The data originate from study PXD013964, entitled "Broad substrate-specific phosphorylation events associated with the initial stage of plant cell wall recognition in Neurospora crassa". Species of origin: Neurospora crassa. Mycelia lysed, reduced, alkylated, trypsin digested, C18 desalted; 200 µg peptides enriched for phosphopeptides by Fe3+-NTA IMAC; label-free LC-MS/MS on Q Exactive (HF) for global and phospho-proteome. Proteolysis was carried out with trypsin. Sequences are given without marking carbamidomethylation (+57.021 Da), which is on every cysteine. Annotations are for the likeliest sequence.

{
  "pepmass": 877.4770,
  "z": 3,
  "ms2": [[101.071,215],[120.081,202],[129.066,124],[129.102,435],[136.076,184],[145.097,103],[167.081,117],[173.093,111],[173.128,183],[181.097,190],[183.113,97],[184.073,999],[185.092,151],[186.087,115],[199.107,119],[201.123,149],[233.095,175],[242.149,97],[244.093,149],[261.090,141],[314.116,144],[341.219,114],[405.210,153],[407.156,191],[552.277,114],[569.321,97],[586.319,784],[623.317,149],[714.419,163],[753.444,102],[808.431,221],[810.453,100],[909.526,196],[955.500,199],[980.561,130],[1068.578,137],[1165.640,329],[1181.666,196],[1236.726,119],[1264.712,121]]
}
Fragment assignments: [(586.319, "y6"), (714.419, "y7 +K"), (261.090, "b2 +EM"), (129.102, "y1-H2O"), (909.526, "y9-NH3"), (314.116, "b3-H2O"), (233.095, "a2"), (341.219, "int. LNL"), (120.081, "imm F")]
Rank 1: EMATPTLPSFVTAMLNLVKPPASSK 0.60; alternatively something unlisted 0.40
Neutral mass: 2629.409 Da